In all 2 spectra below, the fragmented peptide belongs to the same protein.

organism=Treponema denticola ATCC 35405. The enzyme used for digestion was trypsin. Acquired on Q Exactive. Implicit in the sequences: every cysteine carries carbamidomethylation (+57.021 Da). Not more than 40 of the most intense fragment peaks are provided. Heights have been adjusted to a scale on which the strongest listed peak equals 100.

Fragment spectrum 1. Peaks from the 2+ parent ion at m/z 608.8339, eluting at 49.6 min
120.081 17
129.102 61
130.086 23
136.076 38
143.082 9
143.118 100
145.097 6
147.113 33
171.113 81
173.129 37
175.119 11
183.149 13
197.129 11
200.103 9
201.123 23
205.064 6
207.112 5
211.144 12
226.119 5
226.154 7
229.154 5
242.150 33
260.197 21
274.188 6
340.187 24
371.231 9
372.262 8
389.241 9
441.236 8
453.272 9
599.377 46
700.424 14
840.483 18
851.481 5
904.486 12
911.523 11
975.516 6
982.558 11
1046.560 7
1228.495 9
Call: AVAAGM(+15.99)TPLELK [very strong]
Labelled peaks:
a2+	143.12
b2+	171.11
y1-H2O+	129.10
y5+	599.38
b3+	242.15
y1+	147.11
int(PLE)	340.19
y1-NH3+	130.09
y2+	260.20
y8-CH4SO+	840.48
y6+	700.42
int(PL-CO)	183.15
int(PL)	211.14
y8+	904.49
y9-CH4SO+	911.52
y10-CH4SO+	982.56
y3-H2O+	371.23
int(PLEL)	453.27
int(AA)	143.08
int(AAG)	200.10
y3+	389.24
int(TPLE)	441.24
y10+	1046.56
y9+	975.52
int(GM(+15.99))	205.06

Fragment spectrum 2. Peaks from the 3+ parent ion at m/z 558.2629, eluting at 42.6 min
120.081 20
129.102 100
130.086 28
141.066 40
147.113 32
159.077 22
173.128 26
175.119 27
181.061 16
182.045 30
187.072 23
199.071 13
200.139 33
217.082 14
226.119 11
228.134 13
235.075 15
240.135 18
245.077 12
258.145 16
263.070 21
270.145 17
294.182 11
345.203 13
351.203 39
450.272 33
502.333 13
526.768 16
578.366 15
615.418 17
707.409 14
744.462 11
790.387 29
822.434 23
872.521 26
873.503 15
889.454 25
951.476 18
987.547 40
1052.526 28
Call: ADM(+15.99)SSLTEDEKVGFK [very strong]
Labelled peaks:
y1-H2O+	129.10
y3+	351.20
y4+	450.27
y1+	147.11
y9+	1052.53
y1-NH3+	130.09
b2+	187.07
y7+	822.43
a2+	159.08
immonium F	120.08
y8+	951.48
y9++	526.77
y5+	578.37
y6+	707.41
y6-H2O++	345.20
y2+	294.18
Apparently also in the isolation window: KDQELTLIR (2+), giving y1+ 175.12, y4+ 502.33, y5+ 615.42, y6+ 744.46, y7+ 872.52, y8+ 987.55

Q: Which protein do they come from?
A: Chaperonin GroEL (groEL, Q73NH7).

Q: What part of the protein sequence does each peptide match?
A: AVAAGMTPLELK (105-116), ADMSSLTEDEKVGFK (428-442).

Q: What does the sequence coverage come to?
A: 5% of the sequence (27 out of 544 residues).